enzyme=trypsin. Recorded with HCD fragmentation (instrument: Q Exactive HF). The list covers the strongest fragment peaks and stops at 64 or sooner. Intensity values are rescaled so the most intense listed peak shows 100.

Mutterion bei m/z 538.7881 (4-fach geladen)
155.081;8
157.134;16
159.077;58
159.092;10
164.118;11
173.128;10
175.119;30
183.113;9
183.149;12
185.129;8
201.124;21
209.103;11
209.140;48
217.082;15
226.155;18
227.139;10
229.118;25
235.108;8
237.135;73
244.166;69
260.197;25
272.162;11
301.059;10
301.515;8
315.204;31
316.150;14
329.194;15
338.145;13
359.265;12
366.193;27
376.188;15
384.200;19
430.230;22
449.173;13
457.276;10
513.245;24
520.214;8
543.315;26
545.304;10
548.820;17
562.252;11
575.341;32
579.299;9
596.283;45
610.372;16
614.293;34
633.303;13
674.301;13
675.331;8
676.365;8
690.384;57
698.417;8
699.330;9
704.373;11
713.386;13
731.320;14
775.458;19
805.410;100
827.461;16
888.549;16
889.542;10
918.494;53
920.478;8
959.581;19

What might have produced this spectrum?
HVFETIEAEHALTVSEVLK
P(correct): 99%
Other contenders: none close

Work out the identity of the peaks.
a2 (209.140) | b2 (237.135) | y2 (260.197) | VSE internal (316.150) | y6-NH3^2 (329.194) | AEH internal (338.145) | y3 (359.265) | b3-H2O (366.193) | VFE internal (376.188) | b3 (384.200) | b4 (513.245) | y10^2 (548.820) | y5 (575.341) | b5-H2O (596.283) | b5 (614.293) | y13-H2O^2 (704.373) | y13^2 (713.386) | y7 (775.458) | y8 (888.549) | y9 (959.581)

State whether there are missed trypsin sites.
None.

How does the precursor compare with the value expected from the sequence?
+1.0 ppm, based on a calculated m/z of 538.7876.